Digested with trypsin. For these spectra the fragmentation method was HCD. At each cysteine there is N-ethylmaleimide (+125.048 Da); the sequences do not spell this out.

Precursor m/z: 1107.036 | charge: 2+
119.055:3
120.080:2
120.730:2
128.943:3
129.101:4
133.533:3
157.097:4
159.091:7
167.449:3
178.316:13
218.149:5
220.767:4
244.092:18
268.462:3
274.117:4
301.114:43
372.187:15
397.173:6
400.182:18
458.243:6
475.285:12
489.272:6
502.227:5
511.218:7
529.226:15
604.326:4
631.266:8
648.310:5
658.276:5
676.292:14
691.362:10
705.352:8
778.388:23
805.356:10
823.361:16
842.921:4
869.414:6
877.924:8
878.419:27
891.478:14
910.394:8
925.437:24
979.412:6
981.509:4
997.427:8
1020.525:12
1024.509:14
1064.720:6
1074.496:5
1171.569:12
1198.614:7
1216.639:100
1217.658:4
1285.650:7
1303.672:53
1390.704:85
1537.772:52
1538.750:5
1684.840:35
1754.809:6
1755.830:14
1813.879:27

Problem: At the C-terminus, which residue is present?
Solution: K (lysine).

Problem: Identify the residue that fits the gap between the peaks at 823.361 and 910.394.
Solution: The residue matching the gap of 87.033 is serine (S), residue mass 87.032.

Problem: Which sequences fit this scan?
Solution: DQGVEFFSSPVELSSEGTVAK
Estimated confidence: 99%

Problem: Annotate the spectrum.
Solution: 218.15 y2 | 475.29 y5 | 604.33 y6 | 691.36 y7 | 778.39 y8 | 891.48 y9 | 1020.53 y10 | 1216.64 y12 | 1303.67 y13 | 1390.70 y14 | 1537.77 y15 | 1684.84 y16 | 842.92 y16^2+ | 1813.88 y17 | 244.09 b2 | 301.11 b3 | 400.18 b4 | 529.23 b5 | 676.29 b6 | 823.36 b7 | 910.39 b8 | 997.43 b9 | 129.10 y1-H2O | 1285.65 y13-H2O | 511.22 b5-H2O | 658.28 b6-H2O | 805.36 b7-H2O | 979.41 b9-H2O | 372.19 a4 | 157.10 int GV | 120.08 F immonium

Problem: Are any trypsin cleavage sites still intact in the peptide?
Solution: There are none.

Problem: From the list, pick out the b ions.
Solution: b2, b3, b4, b5, b6, b7, b8 and b9.